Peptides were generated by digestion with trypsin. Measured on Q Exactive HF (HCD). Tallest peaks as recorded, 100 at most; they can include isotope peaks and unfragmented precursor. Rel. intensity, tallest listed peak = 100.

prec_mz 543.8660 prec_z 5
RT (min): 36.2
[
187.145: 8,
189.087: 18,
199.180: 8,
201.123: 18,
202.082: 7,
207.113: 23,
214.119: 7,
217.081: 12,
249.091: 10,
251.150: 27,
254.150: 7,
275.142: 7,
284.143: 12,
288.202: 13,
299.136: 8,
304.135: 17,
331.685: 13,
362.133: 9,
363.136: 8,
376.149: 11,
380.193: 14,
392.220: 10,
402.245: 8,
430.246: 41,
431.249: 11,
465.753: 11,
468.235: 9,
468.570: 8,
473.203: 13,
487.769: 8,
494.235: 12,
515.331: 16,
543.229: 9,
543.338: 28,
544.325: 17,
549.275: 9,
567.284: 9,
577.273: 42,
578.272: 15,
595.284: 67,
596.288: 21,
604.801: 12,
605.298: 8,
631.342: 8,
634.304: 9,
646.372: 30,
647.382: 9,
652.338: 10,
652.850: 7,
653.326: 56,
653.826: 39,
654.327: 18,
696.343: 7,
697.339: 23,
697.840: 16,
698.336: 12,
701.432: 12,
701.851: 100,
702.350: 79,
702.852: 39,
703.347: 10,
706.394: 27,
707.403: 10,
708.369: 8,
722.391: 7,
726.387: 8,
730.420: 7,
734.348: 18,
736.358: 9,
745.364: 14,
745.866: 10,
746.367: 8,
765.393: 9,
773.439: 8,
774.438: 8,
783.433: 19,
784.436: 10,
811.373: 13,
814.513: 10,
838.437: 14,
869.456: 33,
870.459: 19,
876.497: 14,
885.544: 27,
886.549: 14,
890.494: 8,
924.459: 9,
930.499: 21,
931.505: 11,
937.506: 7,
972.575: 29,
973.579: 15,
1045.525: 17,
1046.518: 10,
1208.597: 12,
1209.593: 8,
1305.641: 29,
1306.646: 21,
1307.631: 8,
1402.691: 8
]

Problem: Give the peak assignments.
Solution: 288.20 -> y2 +LR; 402.25 -> y3 +N; 515.33 -> y4 +L; 646.37 -> y5 +M; 783.43 -> y6 +H; 392.22 -> y6++; 930.50 -> y7 +F; 465.75 -> y7++; 1045.53 -> y8 +D; 1208.60 -> y9 +Y; 604.80 -> y9++; 1305.64 -> y10 +P; 653.33 -> y10++; 1402.69 -> y11 +P; 701.85 -> y11++; 468.24 -> y11+++; 745.36 -> y12++ +S; 251.15 -> b2 +LH; 380.19 -> b3 +E; 494.24 -> b4 +N; 595.28 -> b5 +T; 708.37 -> b6 +I; 765.39 -> b7 +G; 736.36 -> y12-H2O++; 577.27 -> b5-H2O; 202.08 -> internal NS; 249.09 -> internal M[+15.9949]T; 299.14 -> internal NSP; 304.14 -> internal GVM[+15.9949]; 363.14 -> internal M[+15.9949]TN; 376.15 -> internal PYD; 473.20 -> internal PPYD; 468.57 -> y11+++ isotope; 578.27 -> b5-H2O isotope; 596.29 -> b5 isotope; 605.30 -> y9++ isotope; 653.83 -> y10++ isotope; 654.33 -> y10++ 2nd isotope; 702.35 -> y11++ isotope; 702.85 -> y11++ 2nd isotope; 703.35 -> y11++ 3rd isotope; 745.87 -> y12++ isotope; 746.37 -> y12++ 2nd isotope; 784.44 -> y6 isotope; 931.51 -> y7 isotope; 1209.59 -> y9 isotope; 1306.65 -> y10 isotope

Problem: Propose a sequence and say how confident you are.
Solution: LHENTIGVM[+15.9949]TNSPPYDFHMLNLR, probability 99%